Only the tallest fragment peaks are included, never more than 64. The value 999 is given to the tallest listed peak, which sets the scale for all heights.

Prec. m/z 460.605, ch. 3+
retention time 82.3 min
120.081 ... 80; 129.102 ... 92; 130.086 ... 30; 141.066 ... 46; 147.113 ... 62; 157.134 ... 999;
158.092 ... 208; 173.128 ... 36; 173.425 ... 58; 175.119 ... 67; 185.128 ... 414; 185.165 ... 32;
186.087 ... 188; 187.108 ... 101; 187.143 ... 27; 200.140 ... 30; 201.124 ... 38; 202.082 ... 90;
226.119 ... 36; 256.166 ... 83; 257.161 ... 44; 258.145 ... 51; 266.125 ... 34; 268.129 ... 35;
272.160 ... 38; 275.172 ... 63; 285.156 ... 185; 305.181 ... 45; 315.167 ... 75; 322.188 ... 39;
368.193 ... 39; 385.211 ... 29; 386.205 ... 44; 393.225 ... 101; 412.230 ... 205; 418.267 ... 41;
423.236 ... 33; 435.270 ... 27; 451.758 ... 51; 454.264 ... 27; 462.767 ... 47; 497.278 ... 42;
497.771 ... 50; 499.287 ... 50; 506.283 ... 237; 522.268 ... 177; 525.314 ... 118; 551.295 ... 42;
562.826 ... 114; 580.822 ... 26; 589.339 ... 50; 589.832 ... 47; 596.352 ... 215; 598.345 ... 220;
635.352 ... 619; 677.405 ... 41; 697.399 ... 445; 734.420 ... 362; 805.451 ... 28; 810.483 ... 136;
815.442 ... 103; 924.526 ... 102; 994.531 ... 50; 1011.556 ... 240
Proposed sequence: ALALSNLTAIHQK (very high)
Mods: none
Calculated mass: 1378.7932 Da
Intensity explained: 61%
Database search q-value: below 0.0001
Precursor neutral mass: 1378.793 Da
Matched peaks:
129.10 → y1-18
130.09 → y1-17
147.11 → y1
157.13 → a2
173.13 → LS-28 internal
185.13 → b2
201.12 → LS internal
202.08 → SN internal
256.17 → b3
257.16 → y2-18
258.15 → y2-17
266.13 → HQ internal
272.16 → ALS internal
275.17 → y2
315.17 → LSN internal
322.19 → AIH internal
386.21 → ALSN internal
412.23 → y3
423.24 → TAIH internal
462.77 → y8^2
497.28 → y9-18^2
497.77 → y9-17^2
506.28 → y9^2
525.31 → y4
562.83 → y10^2
589.34 → y11-18^2
589.83 → y11-17^2
596.35 → y5
598.35 → y11^2
697.40 → y6
810.48 → y7
924.53 → y8
994.53 → y9-17
1011.56 → y9

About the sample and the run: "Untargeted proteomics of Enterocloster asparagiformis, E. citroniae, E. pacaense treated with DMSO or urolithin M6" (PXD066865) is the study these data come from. Conditions of this sample: material: cell lysate; treatment: vehicle (DMSO); time: 4 h. For digestion, trypsin was used. Data acquired on Orbitrap Fusion.